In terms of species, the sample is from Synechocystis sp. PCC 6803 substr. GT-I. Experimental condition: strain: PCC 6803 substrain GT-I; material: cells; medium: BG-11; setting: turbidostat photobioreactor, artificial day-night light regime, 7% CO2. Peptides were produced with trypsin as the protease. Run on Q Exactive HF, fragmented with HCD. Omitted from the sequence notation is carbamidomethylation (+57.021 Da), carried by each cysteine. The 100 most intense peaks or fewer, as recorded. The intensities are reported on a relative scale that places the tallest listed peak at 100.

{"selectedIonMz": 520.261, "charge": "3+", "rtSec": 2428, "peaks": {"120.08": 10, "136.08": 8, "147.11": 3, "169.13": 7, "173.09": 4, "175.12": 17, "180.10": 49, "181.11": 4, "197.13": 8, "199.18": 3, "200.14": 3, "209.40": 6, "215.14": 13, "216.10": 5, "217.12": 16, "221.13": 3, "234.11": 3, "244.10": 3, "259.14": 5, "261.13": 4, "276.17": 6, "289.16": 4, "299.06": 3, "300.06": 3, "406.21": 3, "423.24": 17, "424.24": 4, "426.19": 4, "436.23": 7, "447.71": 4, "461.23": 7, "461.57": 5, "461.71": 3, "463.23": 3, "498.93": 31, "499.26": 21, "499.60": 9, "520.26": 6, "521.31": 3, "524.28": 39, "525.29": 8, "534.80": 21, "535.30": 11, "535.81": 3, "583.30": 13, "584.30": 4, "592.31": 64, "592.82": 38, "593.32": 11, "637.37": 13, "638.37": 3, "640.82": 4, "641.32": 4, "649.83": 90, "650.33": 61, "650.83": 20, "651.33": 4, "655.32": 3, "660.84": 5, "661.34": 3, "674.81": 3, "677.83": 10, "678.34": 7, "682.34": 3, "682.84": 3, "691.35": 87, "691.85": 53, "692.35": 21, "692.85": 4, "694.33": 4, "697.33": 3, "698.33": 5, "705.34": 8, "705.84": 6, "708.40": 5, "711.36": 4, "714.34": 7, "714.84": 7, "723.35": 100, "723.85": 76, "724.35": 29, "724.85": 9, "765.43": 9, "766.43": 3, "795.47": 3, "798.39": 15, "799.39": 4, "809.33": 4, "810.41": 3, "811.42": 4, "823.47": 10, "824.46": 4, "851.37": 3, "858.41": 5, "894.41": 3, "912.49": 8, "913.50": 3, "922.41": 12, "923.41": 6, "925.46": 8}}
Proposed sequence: IM(+15.99)DDRFGALTFTR
Posterior probability: 0.99
Molecular formula: C68H107N19O21S
Explained intensity: 77%
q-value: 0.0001
Organism: Synechocystis sp.
Measured neutral mass: 1557.761 Da
Peaks accounted for: imm F at 120.08, y(1)+ at 175.12, b(2)-CH4SO+ at 197.13, int. LT at 215.14, y(2)-NH3+ at 259.14, b(2)+ at 261.13, y(2)+ at 276.17, y(3)-NH3+ at 406.21, y(3)+ at 423.24, y(3)+ iso1 at 424.24, b(7)++ at 426.19, b(8)++ at 461.71, precursor-CH4SO+++ at 498.93, precursor-CH4SO+++ iso1 at 499.26, precursor-CH4SO+++ iso2 at 499.60, precursor+++ at 520.26, y(4)+ at 524.28, y(4)+ iso1 at 525.29, y(9)++ at 534.80, y(9)++ iso1 at 535.30, y(9)++ iso2 at 535.81, y(10)++ at 592.31, y(10)++ iso1 at 592.82, y(10)++ iso2 at 593.32, y(5)+ at 637.37, y(5)+ iso1 at 638.37, y(11)-H2O++ at 640.82, y(11)-NH3++ at 641.32, y(11)++ at 649.83, y(11)++ iso1 at 650.33, y(11)++ iso2 at 650.83, y(11)++ iso3 at 651.33, y(12)-CH4SO++ at 691.35, y(12)-CH4SO++ iso1 at 691.85, y(12)-CH4SO++ iso2 at 692.35, y(12)-CH4SO++ iso3 at 692.85, y(6)+ at 708.40, y(12)-H2O++ at 714.34, y(12)-H2O++ iso1 at 714.84, y(12)++ at 723.35, y(12)++ iso1 at 723.85, y(12)++ iso2 at 724.35, y(12)++ iso3 at 724.85, y(7)+ at 765.43, y(7)+ iso1 at 766.43, b(7)+ at 851.37, b(8)-CH4SO+ at 858.41, a(8)+ at 894.41, y(8)+ at 912.49, y(8)+ iso1 at 913.50, b(8)+ at 922.41, b(8)+ iso1 at 923.41